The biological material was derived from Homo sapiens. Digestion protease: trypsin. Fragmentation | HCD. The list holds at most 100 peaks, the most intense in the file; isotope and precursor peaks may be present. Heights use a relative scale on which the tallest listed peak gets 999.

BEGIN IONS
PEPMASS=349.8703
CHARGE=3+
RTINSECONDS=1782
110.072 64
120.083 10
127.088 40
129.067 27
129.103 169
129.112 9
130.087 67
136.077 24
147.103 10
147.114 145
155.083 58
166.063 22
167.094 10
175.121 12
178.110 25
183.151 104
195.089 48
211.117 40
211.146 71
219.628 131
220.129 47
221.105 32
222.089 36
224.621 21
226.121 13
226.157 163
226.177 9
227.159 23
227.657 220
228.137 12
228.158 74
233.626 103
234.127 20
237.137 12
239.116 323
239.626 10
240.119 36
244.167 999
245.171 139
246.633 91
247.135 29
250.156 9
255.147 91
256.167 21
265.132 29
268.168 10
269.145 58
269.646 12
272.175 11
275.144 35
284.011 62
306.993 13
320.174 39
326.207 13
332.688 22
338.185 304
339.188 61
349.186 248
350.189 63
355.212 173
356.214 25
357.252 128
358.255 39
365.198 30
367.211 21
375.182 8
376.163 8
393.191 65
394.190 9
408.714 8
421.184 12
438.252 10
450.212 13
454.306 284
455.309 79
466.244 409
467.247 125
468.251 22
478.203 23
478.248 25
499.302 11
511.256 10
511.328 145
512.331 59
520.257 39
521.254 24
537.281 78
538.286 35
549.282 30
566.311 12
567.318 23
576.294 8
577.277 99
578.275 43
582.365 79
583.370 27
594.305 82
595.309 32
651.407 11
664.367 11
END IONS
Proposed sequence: THVQAGPLPK - almost certain
Modifications: none | Molecular formula: C47H78N14O13 | Monoisotopic mass: 1046.5873 Da | Error: +1.7 ppm | Intensity explained: 76% | Protein: Leukocyte immunoglobulin-like receptor subfamily A member 3 (LILRA3, Q8N6C8) | Residues: 19-28 | Protein's organism: Homo sapiens | Observed mass: 1046.589 Da
Peak identities:
110.072 imm(H)
127.088 internal-GP-CO
129.067 internal-AG
129.103 y1-H2O
130.087 y1-NH3
147.114 y1
155.083 internal-GP
183.151 internal-PL-CO
211.146 internal-PL
221.105 b2-H2O
224.621 b4-H2O++
226.121 internal-AGP
226.157 y2-H2O
227.159 y2-H2O isotope
227.657 y4++
228.137 internal-VQ
228.158 y4++ isotope
233.626 b4++
234.127 b4++ isotope
237.137 internal-HV
239.116 b2
240.119 b2 isotope
244.167 y2
245.171 y2 isotope
256.167 y5++
268.168 internal-GPL
269.145 b5++
269.646 b5++ isotope
320.174 b3-H2O
338.185 b3
339.188 b3 isotope
357.252 y3
358.255 y3 isotope
365.198 internal-HVQ
438.252 a4
454.306 y4
455.309 y4 isotope
466.244 b4
467.247 b4 isotope
468.251 b4 2nd isotope
511.328 y5
512.331 y5 isotope
520.257 b5-NH3
537.281 b5
538.286 b5 isotope
566.311 a6
576.294 b6-H2O
577.277 b6-NH3
578.275 b6-NH3 isotope
582.365 y6
583.370 y6 isotope
594.305 b6
595.309 b6 isotope